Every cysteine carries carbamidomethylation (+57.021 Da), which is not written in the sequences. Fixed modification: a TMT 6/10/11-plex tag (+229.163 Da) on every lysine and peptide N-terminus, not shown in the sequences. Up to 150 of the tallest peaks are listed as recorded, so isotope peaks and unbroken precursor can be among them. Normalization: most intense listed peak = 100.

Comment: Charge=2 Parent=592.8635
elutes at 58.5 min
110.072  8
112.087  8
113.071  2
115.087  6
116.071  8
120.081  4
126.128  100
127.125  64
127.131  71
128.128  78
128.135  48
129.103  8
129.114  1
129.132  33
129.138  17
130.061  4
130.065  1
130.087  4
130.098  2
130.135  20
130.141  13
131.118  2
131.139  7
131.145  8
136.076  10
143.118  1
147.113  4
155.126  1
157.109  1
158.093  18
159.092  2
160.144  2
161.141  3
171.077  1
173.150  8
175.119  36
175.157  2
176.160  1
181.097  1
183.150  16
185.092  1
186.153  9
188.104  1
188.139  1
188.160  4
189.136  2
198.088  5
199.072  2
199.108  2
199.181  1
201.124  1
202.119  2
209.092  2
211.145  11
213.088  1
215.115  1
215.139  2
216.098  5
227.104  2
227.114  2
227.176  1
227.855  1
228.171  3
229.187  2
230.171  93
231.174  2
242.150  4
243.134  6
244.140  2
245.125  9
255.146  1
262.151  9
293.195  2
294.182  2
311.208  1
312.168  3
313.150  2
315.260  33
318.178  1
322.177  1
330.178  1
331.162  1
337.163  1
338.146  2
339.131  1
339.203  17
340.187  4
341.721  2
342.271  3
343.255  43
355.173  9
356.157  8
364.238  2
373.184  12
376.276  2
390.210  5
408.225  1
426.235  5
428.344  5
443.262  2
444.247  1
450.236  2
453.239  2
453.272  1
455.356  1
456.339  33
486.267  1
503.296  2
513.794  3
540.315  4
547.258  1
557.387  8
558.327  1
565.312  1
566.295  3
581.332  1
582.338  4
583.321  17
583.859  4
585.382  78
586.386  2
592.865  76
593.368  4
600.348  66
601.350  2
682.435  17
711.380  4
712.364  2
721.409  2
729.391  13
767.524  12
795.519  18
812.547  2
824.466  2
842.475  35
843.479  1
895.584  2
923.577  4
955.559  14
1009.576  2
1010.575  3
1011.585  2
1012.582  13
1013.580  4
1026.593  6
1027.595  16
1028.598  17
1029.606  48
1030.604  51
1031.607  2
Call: IIEPIQSR
Confidence: very high, 99%
Other contenders: none found
Mods: only the fixed ones | Formula: C50[13C]4H94N13[15N]O15 | Theoretical neutral mass: 1183.7128 Da | Cleavages seen: 7 of 7 | Protein: Replication factor C subunit 2 (RfC4, P53034) | Neutral mass: 1183.712 Da
Annotated peaks:
175.12 → y1
262.15 → y2
390.21 → y3
503.30 → y4
600.35 → y5
729.39 → y6
842.48 → y7
343.26 → b1
456.34 → b2
585.38 → b3
682.44 → b4
795.52 → b5
923.58 → b6
157.11 → y1-H2O
158.09 → y1-NH3
244.14 → y2-H2O
245.13 → y2-NH3
373.18 → y3-NH3
486.27 → y4-NH3
582.34 → y5-H2O
583.32 → y5-NH3
711.38 → y6-H2O
712.36 → y6-NH3
824.47 → y7-H2O
315.26 → a1
428.34 → a2
557.39 → a3
767.52 → a5
895.58 → a6
583.86 → prec-H2O 2+
592.87 → prec 2+
183.15 → int. PI-CO
188.10 → int. QS-CO
198.09 → int. QS-H2O
199.11 → int. EP-CO
209.09 → int. EP-H2O
211.15 → int. PI
215.14 → int. IE-CO
216.10 → int. QS
227.10 → int. EP
242.15 → int. IQ
243.13 → int. IE
322.18 → int. IEP-H2O
339.20 → int. PIQ
340.19 → int. IEP
426.24 → int. PIQS
453.27 → int. IEPI
112.09 → Imm-R-NH3
129.11 → Imm-R
230.17 → cleaved tag
126.13 → tag reporter
127.13 → tag reporter
127.13 → tag reporter
128.13 → tag reporter
128.14 → tag reporter
129.13 → tag reporter
129.14 → tag reporter
130.14 → tag reporter
130.14 → tag reporter
131.14 → tag reporter
131.15 → tag reporter
231.17 → cleaved tag 13C
586.39 → b3 13C
593.37 → prec 2+ 13C
601.35 → y5 13C
843.48 → y7 13C

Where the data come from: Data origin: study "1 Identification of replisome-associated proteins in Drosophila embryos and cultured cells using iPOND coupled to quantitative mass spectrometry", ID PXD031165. Sample organism: Drosophila melanogaster. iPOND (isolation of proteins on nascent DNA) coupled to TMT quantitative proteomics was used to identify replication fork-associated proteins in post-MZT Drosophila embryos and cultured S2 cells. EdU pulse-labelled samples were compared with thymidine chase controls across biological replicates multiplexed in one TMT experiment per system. Sample conditions: extract: iPOND streptavidin pull-down of EdU-labelled nascent chromatin; multiplexed conditions: EdU pulse and thymidine chase replicates. Proteolytic enzyme: trypsin. Fragmentation mode: HCD.